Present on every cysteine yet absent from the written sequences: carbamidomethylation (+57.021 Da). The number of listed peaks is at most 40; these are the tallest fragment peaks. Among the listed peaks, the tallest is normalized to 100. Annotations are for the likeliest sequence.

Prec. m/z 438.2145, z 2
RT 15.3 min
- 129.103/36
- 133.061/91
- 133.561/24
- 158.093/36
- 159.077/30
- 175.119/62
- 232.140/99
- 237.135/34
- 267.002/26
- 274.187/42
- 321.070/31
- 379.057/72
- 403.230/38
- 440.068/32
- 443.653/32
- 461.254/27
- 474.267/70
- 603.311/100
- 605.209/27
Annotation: 175.119: y1, 274.187: y2, 403.230: y3, 474.267: y4, 603.311: y5, 159.077: b2, 158.093: y1-NH3
Potential peptides:
1) TGNEAEVR (0.99)
Modified residues: none | Calculated monoisotopic mass: 874.4145 Da | Mass error: -0.0 ppm | Cleavages seen: 6 of 7 | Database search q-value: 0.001 | Measured neutral mass: 874.414 Da

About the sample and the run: The sample originates from Homo sapiens. LNCaP nuclear lysates treated with RNA ligands; SPROX, TPP or triple helix pulldown; iFASP digestion, TMT 16-plex labelling, offline C18 cleanup; LC-MS/MS on Orbitrap Exploris 480. Recorded for this sample: strain: LNCaP; material: nuclear lysate. Digestion protease: trypsin. The spectra come from Orbitrap Exploris 480, and fragmentation was by HCD.